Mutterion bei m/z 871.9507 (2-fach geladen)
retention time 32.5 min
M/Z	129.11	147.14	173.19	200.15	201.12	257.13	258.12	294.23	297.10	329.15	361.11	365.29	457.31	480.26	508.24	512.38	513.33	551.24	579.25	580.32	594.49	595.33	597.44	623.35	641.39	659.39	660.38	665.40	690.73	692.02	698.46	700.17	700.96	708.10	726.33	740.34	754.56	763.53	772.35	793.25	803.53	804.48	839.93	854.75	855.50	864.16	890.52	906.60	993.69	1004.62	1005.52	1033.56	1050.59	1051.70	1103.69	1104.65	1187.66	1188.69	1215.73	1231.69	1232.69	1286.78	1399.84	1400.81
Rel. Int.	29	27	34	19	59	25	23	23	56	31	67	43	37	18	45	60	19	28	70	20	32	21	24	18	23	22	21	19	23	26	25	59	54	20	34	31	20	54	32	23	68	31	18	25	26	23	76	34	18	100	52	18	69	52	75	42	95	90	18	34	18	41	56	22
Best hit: SIQQVHGSLQQSFQR - very high, 99%
Mods: none
Calculated monoisotopic mass: 1741.8860 Da
Precursor error: +0.5 ppm
Share of listed intensity explained: 27%
Cleavages seen: 8 of 14
Protein: Uncharacterized protein (TGME49_219710, S8FZD4)
Residues: 1524-1538
Precursor neutral mass: 1741.887 Da
Order not fixed by the main ion series: S1-I2, L9-Q10, Q11-R15
Annotation: y5 = 665.40; y7 = 906.60; y8 = 993.69; y9 = 1050.59; y10 = 1187.66; y10(2+) = 594.49; y11 = 1286.78; y12(2+) = 708.10; b2 = 201.12; b3 = 329.15; b4 = 457.31; y9-NH3 = 1033.56; a2 = 173.19; y9 13C = 1051.70; y10 13C = 1188.69

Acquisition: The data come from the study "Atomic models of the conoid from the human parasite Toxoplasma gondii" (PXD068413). The sample analysed here came from Toxoplasma gondii. Digestion of the proteins employed trypsin. Measurements were performed with Orbitrap Eclipse as the instrument. Low-resolution MS/MS; allow 0.5 m/z on fragment masses.